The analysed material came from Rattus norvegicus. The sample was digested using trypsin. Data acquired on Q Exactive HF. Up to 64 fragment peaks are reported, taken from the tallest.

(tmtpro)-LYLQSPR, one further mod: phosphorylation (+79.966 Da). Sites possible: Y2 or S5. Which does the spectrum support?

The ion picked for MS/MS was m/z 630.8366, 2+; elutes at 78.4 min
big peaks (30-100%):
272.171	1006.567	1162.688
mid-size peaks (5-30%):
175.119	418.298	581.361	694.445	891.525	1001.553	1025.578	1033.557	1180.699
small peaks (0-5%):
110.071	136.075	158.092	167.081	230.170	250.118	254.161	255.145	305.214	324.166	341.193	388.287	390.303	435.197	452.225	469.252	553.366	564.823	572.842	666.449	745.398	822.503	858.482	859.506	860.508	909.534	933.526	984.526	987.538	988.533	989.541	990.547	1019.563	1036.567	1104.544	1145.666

A modification at S5 accounts for b2 at 581.361, b3 at 694.445 and b4 at 822.503, whereas one at Y2 does not. Assigned site S5: (tmtpro)-LYLQS(ph)PR.

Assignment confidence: very strong
Peak labels: {"175.12": "y1", "272.17": "y2", "418.30": "b1", "581.36": "b2", "694.45": "b3", "822.50": "b4", "158.09": "y1-17", "254.16": "y2-18", "255.15": "y2-17", "341.19": "y3-98", "469.25": "y4-98", "745.40": "y6-98", "891.53": "b5-98", "390.30": "a1", "553.37": "a2", "666.45": "a3", "136.08": "imm. Y", "305.21": "whole tag"}